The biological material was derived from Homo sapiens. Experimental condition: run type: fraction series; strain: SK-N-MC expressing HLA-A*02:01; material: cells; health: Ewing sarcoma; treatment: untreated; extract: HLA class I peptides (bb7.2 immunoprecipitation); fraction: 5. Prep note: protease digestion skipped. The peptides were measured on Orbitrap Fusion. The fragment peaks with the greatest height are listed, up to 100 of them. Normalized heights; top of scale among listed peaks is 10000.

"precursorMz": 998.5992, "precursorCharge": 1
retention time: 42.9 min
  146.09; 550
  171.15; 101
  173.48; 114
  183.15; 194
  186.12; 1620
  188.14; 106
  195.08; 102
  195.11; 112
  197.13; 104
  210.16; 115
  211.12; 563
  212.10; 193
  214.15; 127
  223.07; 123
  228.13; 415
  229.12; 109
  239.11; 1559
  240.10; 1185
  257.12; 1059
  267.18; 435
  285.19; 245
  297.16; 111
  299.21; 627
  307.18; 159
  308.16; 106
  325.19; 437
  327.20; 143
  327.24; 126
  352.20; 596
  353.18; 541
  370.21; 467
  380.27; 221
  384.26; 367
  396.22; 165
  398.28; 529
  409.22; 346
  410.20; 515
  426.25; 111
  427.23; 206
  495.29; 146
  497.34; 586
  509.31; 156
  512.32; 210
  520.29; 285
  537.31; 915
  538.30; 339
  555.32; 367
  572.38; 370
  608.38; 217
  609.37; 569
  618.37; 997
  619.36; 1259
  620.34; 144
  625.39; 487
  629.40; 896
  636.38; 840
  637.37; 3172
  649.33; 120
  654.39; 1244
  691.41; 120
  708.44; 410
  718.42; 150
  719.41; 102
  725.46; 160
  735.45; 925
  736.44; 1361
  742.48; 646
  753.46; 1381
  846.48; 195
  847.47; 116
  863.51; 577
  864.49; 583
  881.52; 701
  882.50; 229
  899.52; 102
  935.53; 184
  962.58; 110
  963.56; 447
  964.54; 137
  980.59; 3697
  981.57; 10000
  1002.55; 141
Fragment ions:
| m/z | ion |
|---|---|
| 572.38 | y5+ |
| 629.40 | y6+ +G |
| 742.48 | y7+ +I |
| 257.12 | b2+ +QQ |
| 370.21 | b3+ +I |
| 427.23 | b4+ +G |
| 555.32 | b5+ +K |
| 654.39 | b6+ +V |
| 753.46 | b7+ +V |
| 881.52 | b8+ +Q |
| 228.13 | y2-H2O+ |
| 327.20 | y3-H2O+ |
| 725.46 | y7-NH3+ |
| 409.22 | b4-H2O+ |
| 410.20 | b4-NH3+ |
| 537.31 | b5-H2O+ |
| 538.30 | b5-NH3+ |
| 636.38 | b6-H2O+ |
| 637.37 | b6-NH3+ |
| 735.45 | b7-H2O+ |
| 736.44 | b7-NH3+ |
| 863.51 | b8-H2O+ |
| 864.49 | b8-NH3+ |
| 980.59 | parent-H2O+ |
| 981.57 | parent-NH3+ |
| 186.12 | int. GK |
| 285.19 | int. GKV |
| 299.21 | int. IGK |
| 327.24 | int. KVV |
| 384.26 | int. GKVV |
| 398.28 | int. IGKV |
Hits: {"QQIGKVVQV": 0.99}
Theoretical neutral mass: 997.5920 Da | Share of listed intensity explained: 69% | Bond coverage: 7 of 8 | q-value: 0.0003 | Observed mass: 997.592 Da | Residues the ladder does not order: none